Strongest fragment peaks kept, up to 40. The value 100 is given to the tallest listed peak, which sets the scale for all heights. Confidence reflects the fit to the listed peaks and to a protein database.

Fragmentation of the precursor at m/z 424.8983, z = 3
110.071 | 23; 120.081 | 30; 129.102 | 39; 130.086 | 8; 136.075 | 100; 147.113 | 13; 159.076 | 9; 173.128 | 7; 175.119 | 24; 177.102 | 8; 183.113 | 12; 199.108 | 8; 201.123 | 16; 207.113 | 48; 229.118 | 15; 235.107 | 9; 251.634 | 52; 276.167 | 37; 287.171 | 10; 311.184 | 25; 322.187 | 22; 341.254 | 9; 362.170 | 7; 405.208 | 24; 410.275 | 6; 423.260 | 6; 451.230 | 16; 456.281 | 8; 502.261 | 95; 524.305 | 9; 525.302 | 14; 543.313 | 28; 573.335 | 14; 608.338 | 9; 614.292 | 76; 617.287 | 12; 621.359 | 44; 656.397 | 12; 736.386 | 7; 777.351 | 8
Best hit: KLVDSLDPETR - almost certain
Theoretical neutral mass: 1271.6721 Da | Precursor mass error: +0.7 ppm | Matched intensity: 34% | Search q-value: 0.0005 | Protein match: Mitochondrial intermediate peptidase (MIPEP, Q99797) | Position in protein: 170-180 | Species: Homo sapiens | Measured neutral mass: 1271.673 Da
Annotated peaks:
y1 +R	175.119
y2 +T	276.167
y3 +E	405.208
y4 +P	502.261
y4++	251.634
y5 +D	617.287
b3 +KLV	341.254
b4 +D	456.281
b5 +S	543.313
b6 +L	656.397
b5-H2O	525.302

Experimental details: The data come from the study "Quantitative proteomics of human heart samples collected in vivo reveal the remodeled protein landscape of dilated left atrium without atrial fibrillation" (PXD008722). Species of origin: Homo sapiens. Conditions of this sample: material: right atrium biopsy; clinical group: mitral valve regurgitation; fraction: 7. Proteolysis: trypsin. Setup: Q Exactive, HCD.